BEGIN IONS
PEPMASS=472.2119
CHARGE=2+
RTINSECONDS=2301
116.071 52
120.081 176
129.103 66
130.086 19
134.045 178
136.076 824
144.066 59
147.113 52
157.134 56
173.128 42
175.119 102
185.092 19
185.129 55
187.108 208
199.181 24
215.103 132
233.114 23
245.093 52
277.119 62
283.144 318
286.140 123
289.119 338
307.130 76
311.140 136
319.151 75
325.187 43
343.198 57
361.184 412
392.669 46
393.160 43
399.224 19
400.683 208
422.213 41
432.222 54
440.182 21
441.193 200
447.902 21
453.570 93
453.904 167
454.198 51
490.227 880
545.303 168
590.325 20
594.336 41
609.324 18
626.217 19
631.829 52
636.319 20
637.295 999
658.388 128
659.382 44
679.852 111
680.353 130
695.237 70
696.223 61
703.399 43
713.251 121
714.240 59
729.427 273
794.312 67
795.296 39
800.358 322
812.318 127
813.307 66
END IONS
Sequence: [Acetyl]-TYFEGER
Est. probability: 0.95
Alternatives: nothing close
PTMs: acetylation on the N-terminus
Elemental formula: C42H58N10O15
Precursor neutral mass: 942.409 Da
Order not shown by the fragments: G5-E6
Peak annotations:
ion	m/z
a1	116.071
F immonium	120.081
Y immonium	136.076
b1	144.066
y1	175.119
internal-FE	277.119
internal-YF-CO	283.144
b2-H2O	289.119
b2	307.130
internal-YF	311.140
y5++	319.151
y3	361.184
y6++	400.683
internal-YFE	440.182
b3	454.198
y4	490.227
y5	637.295
y6	800.358

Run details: Source species: Homo sapiens. Digest: trypsin. How were the ions fragmented? By HCD.